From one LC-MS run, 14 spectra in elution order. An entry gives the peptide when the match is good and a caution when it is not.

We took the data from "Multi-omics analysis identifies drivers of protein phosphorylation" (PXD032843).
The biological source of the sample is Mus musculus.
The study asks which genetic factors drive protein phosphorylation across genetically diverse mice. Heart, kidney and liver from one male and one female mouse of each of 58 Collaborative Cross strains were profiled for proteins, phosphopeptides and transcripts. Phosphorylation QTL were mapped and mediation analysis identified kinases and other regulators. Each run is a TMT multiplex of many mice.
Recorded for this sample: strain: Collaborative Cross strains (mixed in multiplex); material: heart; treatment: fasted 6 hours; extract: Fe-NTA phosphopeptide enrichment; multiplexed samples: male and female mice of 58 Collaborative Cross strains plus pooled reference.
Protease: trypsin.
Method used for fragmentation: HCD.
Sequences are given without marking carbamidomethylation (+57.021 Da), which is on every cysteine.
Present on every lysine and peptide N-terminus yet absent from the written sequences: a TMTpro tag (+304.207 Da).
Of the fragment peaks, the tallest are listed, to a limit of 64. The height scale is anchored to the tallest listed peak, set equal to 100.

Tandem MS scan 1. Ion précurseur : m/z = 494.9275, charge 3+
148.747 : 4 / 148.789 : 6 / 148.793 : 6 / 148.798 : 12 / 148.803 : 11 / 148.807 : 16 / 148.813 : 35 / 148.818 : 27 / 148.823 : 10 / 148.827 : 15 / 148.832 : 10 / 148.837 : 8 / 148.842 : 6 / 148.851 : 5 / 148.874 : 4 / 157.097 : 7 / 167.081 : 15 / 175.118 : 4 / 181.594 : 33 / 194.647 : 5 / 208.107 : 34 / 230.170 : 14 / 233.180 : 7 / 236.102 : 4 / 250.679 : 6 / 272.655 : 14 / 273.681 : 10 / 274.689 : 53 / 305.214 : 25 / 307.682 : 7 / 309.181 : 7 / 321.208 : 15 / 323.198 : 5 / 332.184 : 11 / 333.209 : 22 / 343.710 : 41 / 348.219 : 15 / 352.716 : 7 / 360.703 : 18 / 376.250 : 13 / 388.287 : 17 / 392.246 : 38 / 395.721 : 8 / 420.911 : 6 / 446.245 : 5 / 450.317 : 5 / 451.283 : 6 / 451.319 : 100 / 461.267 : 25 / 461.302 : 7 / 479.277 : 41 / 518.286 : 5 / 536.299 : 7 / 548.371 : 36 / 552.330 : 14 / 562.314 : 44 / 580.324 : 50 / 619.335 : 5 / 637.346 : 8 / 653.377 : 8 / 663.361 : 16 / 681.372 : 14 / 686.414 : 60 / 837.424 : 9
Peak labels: 451.319 y1 +K; 548.371 y2 +P; 274.689 y2²⁺; 392.246 b1 +S; 479.277 b2 +S; 580.324 b3 +T; 681.372 b4 +T; 352.716 y4-H3PO4²⁺; 461.267 b2-H2O; 562.314 b3-H2O; 663.361 b4-H2O; 837.424 b6-H3PO4; 451.283 a2; 552.330 a3; 653.377 a4; 305.214 cleaved tag
Possible peptides: {"SSTTSS[Phospho]PK": "medium, 80%", "SSTTS[Phospho]SPK": "very low, 15%"}

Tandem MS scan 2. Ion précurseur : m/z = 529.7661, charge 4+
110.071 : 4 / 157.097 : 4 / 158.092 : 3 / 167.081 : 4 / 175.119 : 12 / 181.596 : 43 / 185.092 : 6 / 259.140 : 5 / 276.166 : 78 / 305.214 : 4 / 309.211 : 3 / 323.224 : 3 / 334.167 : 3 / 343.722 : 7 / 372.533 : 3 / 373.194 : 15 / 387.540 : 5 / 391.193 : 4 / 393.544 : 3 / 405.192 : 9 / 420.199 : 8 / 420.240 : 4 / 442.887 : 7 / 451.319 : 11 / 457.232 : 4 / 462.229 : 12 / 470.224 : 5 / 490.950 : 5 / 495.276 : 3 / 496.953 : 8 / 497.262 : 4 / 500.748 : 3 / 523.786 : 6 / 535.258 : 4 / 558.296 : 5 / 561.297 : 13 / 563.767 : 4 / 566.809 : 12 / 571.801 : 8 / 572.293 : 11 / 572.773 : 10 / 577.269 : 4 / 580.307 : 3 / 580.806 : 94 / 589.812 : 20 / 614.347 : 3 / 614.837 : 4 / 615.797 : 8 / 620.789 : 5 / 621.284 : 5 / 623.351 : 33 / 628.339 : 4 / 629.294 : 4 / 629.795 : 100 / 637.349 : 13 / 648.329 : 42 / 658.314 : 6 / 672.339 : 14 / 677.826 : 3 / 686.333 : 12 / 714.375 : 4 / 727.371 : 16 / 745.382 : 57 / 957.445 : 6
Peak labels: 175.119 y1 +R; 276.166 y2 +T; 391.193 y3 +D; 462.229 y4 +A; 561.297 y5 +V; 648.329 y6 +S; 745.382 y7 +P; 373.194 y7²⁺; 309.211 b2²⁺ +RR; 457.232 b4²⁺ +S[Phospho]E; 500.748 b5²⁺ +S; 334.167 b5³⁺; 572.773 b7²⁺ +SG; 629.795 b8²⁺ +N; 420.199 b8³⁺; 686.333 b9²⁺ +L; 158.092 y1-NH3; 259.140 y2-NH3; 727.371 y7-H2O; 658.314 y13-NH3²⁺; 343.722 b3-H3PO4²⁺; 495.276 b6-H3PO4²⁺; 535.258 b6-H2O²⁺; 523.786 b7-H3PO4²⁺; 563.767 b7-H2O²⁺; 580.806 b8-H3PO4²⁺; 620.789 b8-H2O²⁺; 621.284 b8-NH3²⁺; 637.349 b9-H3PO4²⁺; 677.826 b9-NH3²⁺; 157.097 internal PS-CO; 167.081 internal PS-H2O; 185.092 internal PS; 470.224 internal PSVAD; 305.214 cleaved tag
Possible peptides: {"RRS[Phospho]ESSGNLPSVADTR": "fairly high, 95%"}

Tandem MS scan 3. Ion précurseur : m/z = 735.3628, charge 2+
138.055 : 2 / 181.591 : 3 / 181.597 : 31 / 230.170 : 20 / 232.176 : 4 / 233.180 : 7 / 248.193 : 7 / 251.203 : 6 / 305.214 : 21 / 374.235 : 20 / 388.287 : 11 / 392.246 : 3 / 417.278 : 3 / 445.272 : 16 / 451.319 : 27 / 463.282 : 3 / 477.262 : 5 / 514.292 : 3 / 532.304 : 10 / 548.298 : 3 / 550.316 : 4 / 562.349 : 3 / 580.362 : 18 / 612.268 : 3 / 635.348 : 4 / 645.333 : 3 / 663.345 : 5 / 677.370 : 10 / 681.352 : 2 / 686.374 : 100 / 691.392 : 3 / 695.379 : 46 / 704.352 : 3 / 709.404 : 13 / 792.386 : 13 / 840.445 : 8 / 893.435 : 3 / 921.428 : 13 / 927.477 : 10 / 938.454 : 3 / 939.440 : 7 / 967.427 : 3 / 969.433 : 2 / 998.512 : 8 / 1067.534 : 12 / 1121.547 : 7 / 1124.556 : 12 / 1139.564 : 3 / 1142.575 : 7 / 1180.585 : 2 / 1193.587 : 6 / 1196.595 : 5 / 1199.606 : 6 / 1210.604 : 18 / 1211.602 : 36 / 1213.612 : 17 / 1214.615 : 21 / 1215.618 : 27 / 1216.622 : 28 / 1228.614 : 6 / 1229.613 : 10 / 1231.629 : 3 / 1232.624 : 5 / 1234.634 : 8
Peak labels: 451.319 y1 +K; 580.362 y2 +E; 709.404 y3 +E; 840.445 y4 +M; 927.477 y5 +S; 998.512 y6 +A; 562.349 y2-H2O; 691.392 y3-H2O; 445.272 b2-H3PO4; 532.304 b3-H3PO4; 612.268 b3-H2O; 663.345 b4-H3PO4; 792.386 b5-H3PO4; 921.428 b6-H3PO4; 686.374 p-H3PO4²⁺; 305.214 cleaved tag
Possible peptides: {"S[Phospho]ASMEEK": "high, 98%"}

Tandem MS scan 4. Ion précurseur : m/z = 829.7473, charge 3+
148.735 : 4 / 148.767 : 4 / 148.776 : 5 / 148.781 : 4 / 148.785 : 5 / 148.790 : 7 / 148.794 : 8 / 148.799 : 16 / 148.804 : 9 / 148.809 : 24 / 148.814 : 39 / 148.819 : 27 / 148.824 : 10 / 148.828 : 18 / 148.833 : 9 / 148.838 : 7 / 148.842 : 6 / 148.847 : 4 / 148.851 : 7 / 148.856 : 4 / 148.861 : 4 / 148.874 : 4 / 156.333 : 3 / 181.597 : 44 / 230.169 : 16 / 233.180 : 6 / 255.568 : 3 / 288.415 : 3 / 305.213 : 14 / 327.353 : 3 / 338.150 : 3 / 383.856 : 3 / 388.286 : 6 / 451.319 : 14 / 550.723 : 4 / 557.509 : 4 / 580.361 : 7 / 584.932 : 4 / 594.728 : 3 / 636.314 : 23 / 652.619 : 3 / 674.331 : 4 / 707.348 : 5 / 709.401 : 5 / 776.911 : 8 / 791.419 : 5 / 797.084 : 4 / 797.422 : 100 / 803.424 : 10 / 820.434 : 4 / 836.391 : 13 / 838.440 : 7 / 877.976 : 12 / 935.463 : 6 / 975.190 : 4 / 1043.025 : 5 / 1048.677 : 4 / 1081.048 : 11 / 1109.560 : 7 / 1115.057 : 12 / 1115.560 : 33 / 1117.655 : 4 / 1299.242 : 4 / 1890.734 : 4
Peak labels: 451.319 y1 +K; 580.361 y2 +E; 709.401 y3 +E; 838.440 y4 +E; 636.314 b3 +SED; 707.348 b4 +A; 836.391 b5 +E; 935.463 b6 +V; 820.434 y4-H2O; 797.084 p-H3PO4³⁺; 305.213 cleaved tag
Possible peptides: {"SEDAEVS[Phospho]KDEEEK": "fairly high, 90%"}

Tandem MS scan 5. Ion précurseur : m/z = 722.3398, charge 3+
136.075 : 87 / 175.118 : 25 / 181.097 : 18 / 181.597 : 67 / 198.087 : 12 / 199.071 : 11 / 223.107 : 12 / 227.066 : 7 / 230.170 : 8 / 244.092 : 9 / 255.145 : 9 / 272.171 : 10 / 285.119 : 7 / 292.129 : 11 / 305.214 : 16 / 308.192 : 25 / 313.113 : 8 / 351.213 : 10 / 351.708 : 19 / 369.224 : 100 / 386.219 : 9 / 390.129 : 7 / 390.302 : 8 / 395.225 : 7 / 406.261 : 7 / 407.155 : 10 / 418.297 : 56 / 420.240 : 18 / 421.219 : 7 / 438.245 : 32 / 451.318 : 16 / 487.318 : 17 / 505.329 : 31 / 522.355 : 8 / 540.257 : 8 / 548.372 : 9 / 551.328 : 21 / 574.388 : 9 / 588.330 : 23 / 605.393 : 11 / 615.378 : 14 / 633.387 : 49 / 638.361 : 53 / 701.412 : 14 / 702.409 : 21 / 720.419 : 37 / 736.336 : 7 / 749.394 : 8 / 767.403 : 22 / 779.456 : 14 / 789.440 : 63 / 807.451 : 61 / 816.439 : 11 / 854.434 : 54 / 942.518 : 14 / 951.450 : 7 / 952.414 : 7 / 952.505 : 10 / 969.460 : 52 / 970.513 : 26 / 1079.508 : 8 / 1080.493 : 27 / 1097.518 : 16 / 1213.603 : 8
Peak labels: 175.118 y1 +R; 272.171 y2 +P; 369.224 y3 +P; 736.336 y6 +SLS[Phospho]; 952.414 y8 +SE; 418.297 b1 +L; 505.329 b2 +S; 633.387 b3 +Q; 720.419 b4 +S; 807.451 b5 +S; 970.513 b6 +Y; 1213.603 b8 +QD; 255.145 y2-NH3; 351.213 y3-H2O; 438.245 y4-H3PO4; 551.328 y5-H3PO4; 638.361 y6-H3PO4; 767.403 y7-H3PO4; 854.434 y8-H3PO4; 969.460 y9-H3PO4; 1097.518 y10-H3PO4; 487.318 b2-H2O; 615.378 b3-H2O; 702.409 b4-H2O; 789.440 b5-H2O; 952.505 b6-H2O; 390.302 a1; 605.393 a3; 779.456 a5; 942.518 a6; 244.092 internal QD; 292.129 internal YQ; 407.155 internal YQD; 136.075 imm Y; 305.214 cleaved tag
Possible peptides: {"LSQSSYQDSESLS[Phospho]PPR": "high, 99%"}

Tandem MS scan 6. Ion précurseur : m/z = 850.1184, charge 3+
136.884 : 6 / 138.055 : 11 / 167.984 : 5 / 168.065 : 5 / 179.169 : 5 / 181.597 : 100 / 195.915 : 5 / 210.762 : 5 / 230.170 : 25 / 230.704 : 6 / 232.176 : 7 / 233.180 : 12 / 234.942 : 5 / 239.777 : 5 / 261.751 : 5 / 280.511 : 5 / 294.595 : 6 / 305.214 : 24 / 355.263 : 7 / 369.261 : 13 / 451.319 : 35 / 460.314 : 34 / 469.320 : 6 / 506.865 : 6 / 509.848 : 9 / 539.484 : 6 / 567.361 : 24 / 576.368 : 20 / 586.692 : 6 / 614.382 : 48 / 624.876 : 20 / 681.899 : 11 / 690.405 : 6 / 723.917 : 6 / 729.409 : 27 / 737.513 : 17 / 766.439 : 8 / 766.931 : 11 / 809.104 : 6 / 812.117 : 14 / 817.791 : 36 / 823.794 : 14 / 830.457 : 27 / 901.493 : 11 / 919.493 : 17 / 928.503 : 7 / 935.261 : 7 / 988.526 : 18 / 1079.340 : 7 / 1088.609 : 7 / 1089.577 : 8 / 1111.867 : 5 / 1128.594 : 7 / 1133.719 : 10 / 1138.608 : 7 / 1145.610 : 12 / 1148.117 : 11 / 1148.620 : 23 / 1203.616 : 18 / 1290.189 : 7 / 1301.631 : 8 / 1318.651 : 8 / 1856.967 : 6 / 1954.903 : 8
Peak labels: 451.319 y1 +K; 614.382 y2 +Y; 729.409 y3 +D; 830.457 y4 +T; 901.493 y5 +A; 988.526 y6 +S; 1089.577 y7 +T; 1203.616 y8 +N; 737.513 b1 +K; 369.261 b1²⁺; 460.314 b3-H3PO4²⁺; 509.848 b4-H3PO4²⁺; 1133.719 b5-H3PO4; 567.361 b5-H3PO4²⁺; 305.214 cleaved tag
Possible peptides: {"KLS[Phospho]VDNNTSATDYK": "high, 99%"}

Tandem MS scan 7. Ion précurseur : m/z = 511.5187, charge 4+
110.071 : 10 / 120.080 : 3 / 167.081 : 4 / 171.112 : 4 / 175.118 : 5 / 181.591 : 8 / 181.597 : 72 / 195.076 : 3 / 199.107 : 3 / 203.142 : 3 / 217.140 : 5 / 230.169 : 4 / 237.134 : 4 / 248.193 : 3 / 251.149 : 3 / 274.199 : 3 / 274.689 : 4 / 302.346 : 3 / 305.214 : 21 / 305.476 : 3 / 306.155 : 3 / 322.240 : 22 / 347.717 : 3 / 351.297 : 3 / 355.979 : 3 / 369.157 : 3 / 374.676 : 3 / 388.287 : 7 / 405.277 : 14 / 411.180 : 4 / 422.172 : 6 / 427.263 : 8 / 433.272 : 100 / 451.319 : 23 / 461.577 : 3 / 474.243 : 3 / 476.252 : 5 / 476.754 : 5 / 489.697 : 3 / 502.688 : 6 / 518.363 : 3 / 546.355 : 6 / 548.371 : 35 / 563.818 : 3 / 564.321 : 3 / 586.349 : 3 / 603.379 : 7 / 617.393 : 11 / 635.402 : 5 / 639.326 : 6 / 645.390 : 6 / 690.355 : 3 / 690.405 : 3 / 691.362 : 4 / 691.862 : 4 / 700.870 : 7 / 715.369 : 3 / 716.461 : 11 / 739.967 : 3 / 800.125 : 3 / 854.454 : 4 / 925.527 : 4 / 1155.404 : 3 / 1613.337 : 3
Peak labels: 451.319 y1 +K; 548.371 y2 +P; 274.689 y2²⁺; 715.369 y3 +S[Phospho]; 476.252 y5²⁺ +HV; 433.272 b1 +Q; 546.355 b2 +L; 603.379 b3 +G; 690.405 b4 +S; 617.393 y3-H3PO4; 716.461 y4-H3PO4; 427.263 y5-H3PO4²⁺; 563.818 y7-H3PO4²⁺; 586.349 b3-NH3; 405.277 a1; 518.363 a2; 171.112 internal LG; 237.134 internal HV; 251.149 internal LH; 411.180 internal CLH; 110.071 imm H; 305.214 cleaved tag; 476.754 y5²⁺ 13C; 564.321 y7-H3PO4²⁺ 13C
Possible peptides: {"QLGSECLHVS[Phospho]PK": "high, 99%"}

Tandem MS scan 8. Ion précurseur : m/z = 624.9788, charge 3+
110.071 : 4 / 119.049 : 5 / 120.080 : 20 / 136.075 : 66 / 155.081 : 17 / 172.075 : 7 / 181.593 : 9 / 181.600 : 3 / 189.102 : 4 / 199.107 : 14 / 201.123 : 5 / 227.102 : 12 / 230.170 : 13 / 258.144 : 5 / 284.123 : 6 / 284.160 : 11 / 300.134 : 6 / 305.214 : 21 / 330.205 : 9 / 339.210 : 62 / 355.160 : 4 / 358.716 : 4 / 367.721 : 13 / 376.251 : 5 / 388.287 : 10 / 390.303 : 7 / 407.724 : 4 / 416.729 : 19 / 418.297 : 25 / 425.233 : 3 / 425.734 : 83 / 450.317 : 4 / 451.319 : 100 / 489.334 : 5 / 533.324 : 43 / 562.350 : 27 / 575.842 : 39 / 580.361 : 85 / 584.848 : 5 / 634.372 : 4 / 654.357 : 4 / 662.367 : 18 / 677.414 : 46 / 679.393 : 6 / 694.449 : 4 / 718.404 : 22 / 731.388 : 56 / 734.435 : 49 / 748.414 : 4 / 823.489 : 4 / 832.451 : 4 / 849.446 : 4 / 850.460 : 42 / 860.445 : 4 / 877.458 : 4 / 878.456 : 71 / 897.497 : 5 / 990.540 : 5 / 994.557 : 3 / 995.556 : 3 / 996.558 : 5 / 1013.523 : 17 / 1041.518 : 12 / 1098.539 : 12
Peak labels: 451.319 y1 +K; 580.361 y2 +E; 677.414 y3 +P; 339.210 y3²⁺; 734.435 y4 +G; 367.721 y4²⁺; 897.497 y5 +Y; 418.297 b1 +L; 533.324 b2 +D; 662.367 b3 +E; 562.350 y2-H2O; 330.205 y3-H2O²⁺; 358.716 y4-H2O²⁺; 731.388 b4-H3PO4; 878.456 b5-H3PO4; 1041.518 b6-H3PO4; 1098.539 b7-H3PO4; 390.303 a1; 634.372 a3; 155.081 internal GP; 199.107 internal PE-CO; 227.102 internal PE; 284.123 internal GPE; 120.080 imm F; 136.075 imm Y; 305.214 cleaved tag
Possible peptides: {"LDES[Phospho]FYGPEK": "high, 99%"}

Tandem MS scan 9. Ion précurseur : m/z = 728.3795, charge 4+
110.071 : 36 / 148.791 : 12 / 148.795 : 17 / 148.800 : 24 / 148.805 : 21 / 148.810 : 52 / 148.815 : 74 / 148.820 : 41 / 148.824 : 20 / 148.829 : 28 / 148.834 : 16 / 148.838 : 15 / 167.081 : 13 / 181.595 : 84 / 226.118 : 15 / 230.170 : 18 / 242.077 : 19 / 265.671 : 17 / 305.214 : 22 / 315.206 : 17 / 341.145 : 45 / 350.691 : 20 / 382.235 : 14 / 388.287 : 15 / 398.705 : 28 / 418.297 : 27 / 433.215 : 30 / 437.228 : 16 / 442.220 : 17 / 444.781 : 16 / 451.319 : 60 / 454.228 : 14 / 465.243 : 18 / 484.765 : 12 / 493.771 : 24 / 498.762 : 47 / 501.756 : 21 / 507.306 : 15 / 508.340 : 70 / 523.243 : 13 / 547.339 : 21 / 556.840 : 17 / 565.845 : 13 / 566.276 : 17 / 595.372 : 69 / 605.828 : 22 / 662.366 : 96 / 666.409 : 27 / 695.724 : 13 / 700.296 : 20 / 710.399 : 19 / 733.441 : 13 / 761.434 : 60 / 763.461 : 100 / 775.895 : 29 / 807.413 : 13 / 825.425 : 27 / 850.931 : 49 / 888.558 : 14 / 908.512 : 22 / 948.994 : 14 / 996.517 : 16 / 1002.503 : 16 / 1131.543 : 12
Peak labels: 451.319 y1 +K; 508.340 y2 +G; 595.372 y3 +S; 666.409 y4 +A; 763.461 y5 +P; 382.235 y5²⁺; 850.931 y13²⁺; 948.994 y15²⁺ +PV; 605.828 b8²⁺; 775.895 b11²⁺ +PQD; 265.671 b2-H3PO4²⁺; 315.206 b3-H3PO4²⁺; 398.705 b4-H2O²⁺; 442.220 b5-H2O²⁺; 996.517 b6-H2O; 498.762 b6-H2O²⁺; 507.306 b7-H3PO4²⁺; 556.840 b8-H3PO4²⁺; 341.145 internal PQD; 454.228 internal PQDI; 700.296 internal PQDIMD; 110.071 imm H; 305.214 cleaved tag
Possible peptides: {"RS[Phospho]VSSIPVPQDIMDTHPASGK": "fairly high, 90%"}

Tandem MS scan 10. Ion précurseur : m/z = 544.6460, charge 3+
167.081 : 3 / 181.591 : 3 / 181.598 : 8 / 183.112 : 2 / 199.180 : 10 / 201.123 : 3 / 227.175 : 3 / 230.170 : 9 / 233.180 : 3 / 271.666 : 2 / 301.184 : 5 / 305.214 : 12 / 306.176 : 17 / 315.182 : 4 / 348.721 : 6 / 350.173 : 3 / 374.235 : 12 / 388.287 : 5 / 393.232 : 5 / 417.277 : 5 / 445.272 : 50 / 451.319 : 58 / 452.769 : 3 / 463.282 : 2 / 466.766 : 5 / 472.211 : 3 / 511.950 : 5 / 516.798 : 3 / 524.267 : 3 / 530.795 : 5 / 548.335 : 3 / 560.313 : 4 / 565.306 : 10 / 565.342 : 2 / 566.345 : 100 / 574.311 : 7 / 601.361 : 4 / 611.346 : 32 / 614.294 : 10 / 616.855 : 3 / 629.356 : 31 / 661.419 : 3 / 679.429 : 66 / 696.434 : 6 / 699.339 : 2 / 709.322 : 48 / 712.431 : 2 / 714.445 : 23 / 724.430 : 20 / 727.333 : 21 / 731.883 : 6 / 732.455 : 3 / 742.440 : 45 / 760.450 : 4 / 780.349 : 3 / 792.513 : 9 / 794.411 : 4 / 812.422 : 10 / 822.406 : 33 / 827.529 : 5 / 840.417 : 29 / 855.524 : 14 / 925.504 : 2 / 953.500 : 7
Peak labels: 451.319 y1 +K; 566.345 y2 +D; 679.429 y3 +L; 792.513 y4 +I; 472.211 b1 +S[Phospho]; 727.333 b4 +APS; 840.417 b5 +L; 953.500 b6 +I; 548.335 y2-H2O; 661.419 y3-H2O; 445.272 b2-H3PO4; 629.356 b4-H3PO4; 709.322 b4-H2O; 742.440 b5-H3PO4; 822.406 b5-H2O; 855.524 b6-H3PO4; 699.339 a4; 812.422 a5; 925.504 a6; 183.112 internal SL-H2O; 199.180 internal LI-CO; 201.123 internal SL; 227.175 internal LI; 305.214 cleaved tag
Possible peptides: {"S[Phospho]APSLILDK": "high, 99%"}

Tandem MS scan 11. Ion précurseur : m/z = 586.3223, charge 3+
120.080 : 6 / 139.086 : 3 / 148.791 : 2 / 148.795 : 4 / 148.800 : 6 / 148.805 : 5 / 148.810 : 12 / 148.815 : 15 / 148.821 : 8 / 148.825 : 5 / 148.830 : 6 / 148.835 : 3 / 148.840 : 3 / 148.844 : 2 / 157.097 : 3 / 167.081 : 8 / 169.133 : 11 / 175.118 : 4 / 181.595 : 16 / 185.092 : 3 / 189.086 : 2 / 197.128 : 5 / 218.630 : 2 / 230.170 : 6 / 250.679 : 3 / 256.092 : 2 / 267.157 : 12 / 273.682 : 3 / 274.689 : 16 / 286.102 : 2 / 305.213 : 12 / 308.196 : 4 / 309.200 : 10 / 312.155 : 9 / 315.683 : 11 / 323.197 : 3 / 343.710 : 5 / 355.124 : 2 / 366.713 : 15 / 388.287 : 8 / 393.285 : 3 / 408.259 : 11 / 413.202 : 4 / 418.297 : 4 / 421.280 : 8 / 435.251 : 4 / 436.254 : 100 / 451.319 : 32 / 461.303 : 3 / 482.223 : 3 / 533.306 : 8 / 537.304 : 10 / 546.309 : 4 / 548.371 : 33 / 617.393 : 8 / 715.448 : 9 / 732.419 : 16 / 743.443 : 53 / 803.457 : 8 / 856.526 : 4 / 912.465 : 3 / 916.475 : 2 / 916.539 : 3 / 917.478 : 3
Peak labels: 451.319 y1 +K; 548.371 y2 +P; 274.689 y2²⁺; 436.254 b1 +M; 533.306 b2 +P; 743.443 b4 +PL; 856.526 b5 +I; 617.393 y3-H3PO4; 309.200 y3-H3PO4²⁺; 732.419 y4-H3PO4; 366.713 y4-H3PO4²⁺; 803.457 y5-H3PO4; 916.539 y6-H3PO4; 408.259 a1; 715.448 a4; 308.196 internal PPL; 421.280 internal PPLI; 305.213 cleaved tag
Possible peptides: {"MPPLIADS[Phospho]PK": "high, 99%"}

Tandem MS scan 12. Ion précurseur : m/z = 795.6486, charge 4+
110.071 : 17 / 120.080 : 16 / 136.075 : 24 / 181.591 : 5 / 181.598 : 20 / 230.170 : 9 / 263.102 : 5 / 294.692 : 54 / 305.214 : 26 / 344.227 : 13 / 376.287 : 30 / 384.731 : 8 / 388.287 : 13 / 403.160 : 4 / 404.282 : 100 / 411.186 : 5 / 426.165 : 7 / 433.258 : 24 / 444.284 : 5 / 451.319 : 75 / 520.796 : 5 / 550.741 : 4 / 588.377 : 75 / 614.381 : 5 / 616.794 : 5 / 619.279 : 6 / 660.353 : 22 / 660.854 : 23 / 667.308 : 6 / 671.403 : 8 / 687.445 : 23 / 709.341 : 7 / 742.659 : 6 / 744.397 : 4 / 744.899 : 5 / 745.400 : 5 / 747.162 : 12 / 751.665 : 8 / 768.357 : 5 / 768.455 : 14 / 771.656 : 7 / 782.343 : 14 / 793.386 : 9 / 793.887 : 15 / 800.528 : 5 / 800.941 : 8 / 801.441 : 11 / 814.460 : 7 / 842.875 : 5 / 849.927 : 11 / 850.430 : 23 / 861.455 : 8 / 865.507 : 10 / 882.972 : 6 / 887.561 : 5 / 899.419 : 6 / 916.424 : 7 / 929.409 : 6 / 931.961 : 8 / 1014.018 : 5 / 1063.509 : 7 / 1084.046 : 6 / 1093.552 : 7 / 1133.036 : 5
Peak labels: 451.319 y1 +K; 588.377 y2 +H; 294.692 y2²⁺; 687.445 y3 +V; 344.227 y3²⁺; 800.528 y4 +L; 887.561 y5 +S; 444.284 y5²⁺; 404.282 b1 +V; 814.460 b5; 709.341 b10-H3PO4²⁺; 793.386 b12-H3PO4²⁺; 849.927 b13-H3PO4²⁺; 376.287 a1; 263.102 internal FD; 411.186 internal PPTD; 426.165 internal YFD; 110.071 imm H; 120.080 imm F; 136.075 imm Y; 305.214 cleaved tag; 793.887 b12-H3PO4²⁺ 13C
Possible peptides: {"VPPTDS[Phospho]RPNS[Phospho]PALYFDASLVHK": "fairly high, 85%", "anything else": "very low, 15%"}

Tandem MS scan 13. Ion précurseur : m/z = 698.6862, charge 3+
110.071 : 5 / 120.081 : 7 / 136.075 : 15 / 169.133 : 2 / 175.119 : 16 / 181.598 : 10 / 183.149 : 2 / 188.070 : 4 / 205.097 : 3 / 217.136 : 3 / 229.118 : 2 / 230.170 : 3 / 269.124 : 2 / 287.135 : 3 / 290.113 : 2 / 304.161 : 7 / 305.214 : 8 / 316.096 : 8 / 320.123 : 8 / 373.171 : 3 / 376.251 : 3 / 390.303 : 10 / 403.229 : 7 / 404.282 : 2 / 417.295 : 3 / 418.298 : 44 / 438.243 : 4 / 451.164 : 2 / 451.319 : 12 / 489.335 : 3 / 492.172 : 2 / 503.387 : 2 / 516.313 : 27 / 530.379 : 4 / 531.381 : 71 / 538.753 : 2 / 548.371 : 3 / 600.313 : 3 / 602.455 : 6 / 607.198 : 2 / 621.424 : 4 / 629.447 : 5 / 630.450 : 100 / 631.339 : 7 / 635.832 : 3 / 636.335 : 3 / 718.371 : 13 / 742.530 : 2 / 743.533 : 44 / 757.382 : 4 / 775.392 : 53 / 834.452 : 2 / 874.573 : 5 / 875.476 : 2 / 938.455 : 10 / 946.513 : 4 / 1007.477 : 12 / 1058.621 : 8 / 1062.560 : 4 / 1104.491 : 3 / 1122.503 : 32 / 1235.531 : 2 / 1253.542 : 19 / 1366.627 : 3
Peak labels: 175.119 y1 +R; 304.161 y2 +E; 403.229 y3 +V; 516.313 y4 +L; 631.339 y5 +D; 718.371 y6 +S; 775.392 y7 +G; 938.455 y8 +Y; 418.298 b1 +I; 531.381 b2 +I; 630.450 b3 +V; 743.533 b4 +I; 874.573 b5 +M; 287.135 y2-NH3; 757.382 y7-H2O; 1007.477 y9-H3PO4; 1122.503 y10-H3PO4; 1253.542 y11-H3PO4; 1366.627 y12-H3PO4; 1058.621 b7-H3PO4; 390.303 a1; 503.387 a2; 602.455 a3; 229.118 internal DL; 373.171 internal GSDL; 136.075 imm Y; 305.214 cleaved tag
Possible peptides: {"IIVIMDS[Phospho]YGSDLVER": "high, 99%"}

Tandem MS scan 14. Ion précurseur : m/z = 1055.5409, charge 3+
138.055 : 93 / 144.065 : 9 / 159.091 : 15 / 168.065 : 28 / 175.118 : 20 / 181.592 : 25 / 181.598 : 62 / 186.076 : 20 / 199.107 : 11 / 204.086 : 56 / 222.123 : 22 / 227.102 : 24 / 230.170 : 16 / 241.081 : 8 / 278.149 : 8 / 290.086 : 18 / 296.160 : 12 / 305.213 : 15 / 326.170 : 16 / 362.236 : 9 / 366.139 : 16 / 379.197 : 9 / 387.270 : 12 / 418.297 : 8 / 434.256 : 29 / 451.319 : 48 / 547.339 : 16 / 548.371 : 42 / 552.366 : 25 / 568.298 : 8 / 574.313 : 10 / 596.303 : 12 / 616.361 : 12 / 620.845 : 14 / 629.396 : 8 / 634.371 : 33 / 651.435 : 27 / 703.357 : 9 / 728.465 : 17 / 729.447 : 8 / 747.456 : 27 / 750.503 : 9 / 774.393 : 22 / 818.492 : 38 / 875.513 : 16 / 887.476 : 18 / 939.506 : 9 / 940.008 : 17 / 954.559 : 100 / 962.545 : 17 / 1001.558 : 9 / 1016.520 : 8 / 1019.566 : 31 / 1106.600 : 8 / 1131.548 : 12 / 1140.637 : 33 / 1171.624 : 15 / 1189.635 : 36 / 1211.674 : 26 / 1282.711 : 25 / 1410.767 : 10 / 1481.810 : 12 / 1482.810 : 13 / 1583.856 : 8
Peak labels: 175.118 y1 +R; 387.270 y3 +LV; 629.396 y5 +LE; 728.465 y6 +V; 954.559 y8 +PE; 1140.637 y9 +W; 1211.674 y10 +A; 1282.711 y11 +A; 1410.767 y12 +Q; 1481.810 y13 +A; 939.506 y17²⁺; 434.256 b1 +E; 547.339 b2 +L; 634.371 b3 +S; 747.456 b4 +L; 818.492 b5 +A; 875.513 b6 +G; 962.545 b7 +S; 1019.566 b8 +G; 1106.600 b9 +S; 616.361 b3-H2O; 729.447 b4-H2O; 1001.558 b8-H2O; 1189.635 b10-H3PO4; 199.107 internal PT; 227.102 internal PE; 278.149 internal PPT-H2O; 296.160 internal PPT; 326.170 internal PEV; 568.298 internal PEVLE; 596.303 internal PPTTAQ; 159.091 imm W; 305.213 cleaved tag; 940.008 y17²⁺ 13C; 1482.810 y13 13C
Possible peptides: {"ELSLAGSGST[Phospho]PPTTAQAAWPEVLELVR": "fairly high, 95%"}